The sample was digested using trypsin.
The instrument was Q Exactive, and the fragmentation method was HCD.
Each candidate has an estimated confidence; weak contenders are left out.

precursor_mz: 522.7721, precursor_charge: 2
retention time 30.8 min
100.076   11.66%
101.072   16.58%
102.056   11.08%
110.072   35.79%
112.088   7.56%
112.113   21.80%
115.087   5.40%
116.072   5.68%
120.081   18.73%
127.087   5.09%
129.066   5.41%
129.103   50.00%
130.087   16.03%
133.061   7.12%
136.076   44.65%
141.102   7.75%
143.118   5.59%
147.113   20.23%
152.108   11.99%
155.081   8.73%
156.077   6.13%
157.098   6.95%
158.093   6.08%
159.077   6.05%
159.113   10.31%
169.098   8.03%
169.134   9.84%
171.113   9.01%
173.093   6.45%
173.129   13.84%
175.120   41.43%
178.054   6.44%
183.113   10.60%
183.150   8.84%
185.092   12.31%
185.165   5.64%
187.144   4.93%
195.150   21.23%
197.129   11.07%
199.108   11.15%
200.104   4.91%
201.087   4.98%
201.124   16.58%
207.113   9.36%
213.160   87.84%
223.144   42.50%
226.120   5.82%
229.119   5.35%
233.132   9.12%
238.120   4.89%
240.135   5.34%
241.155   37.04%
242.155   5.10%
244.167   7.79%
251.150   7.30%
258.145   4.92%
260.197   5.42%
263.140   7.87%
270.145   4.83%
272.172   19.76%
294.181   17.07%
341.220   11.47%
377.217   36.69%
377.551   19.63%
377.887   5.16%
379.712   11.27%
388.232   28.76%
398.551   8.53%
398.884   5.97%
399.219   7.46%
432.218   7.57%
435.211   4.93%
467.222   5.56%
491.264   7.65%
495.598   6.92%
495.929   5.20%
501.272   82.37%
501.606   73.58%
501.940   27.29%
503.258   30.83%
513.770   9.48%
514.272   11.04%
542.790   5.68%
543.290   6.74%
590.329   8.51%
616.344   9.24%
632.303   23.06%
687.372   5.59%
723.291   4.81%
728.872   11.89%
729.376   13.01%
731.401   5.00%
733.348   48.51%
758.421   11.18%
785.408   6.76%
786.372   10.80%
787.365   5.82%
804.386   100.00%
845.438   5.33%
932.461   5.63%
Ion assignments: y1 +R (175.120); y4 +AAA (388.232); y5 +D (503.258); y6 +E (632.303); y7 +T (733.348); y8 +A (804.386); b2 +(+26)-LT (241.155); y1-NH3 (158.093); y8-H2O (786.372); y8-NH3 (787.365); b2-H2O (223.144); b3-H2O (294.181); a1 (112.113); a2 (213.160); precursor-H2O²⁺ (513.770); imm E (102.056); imm R-NH3 (112.088); precursor-H2O²⁺ isotope (514.272)
Proposed peptides:
* (+26)-LTATEDAAAR (70%)
Measured neutral mass: 1043.530 Da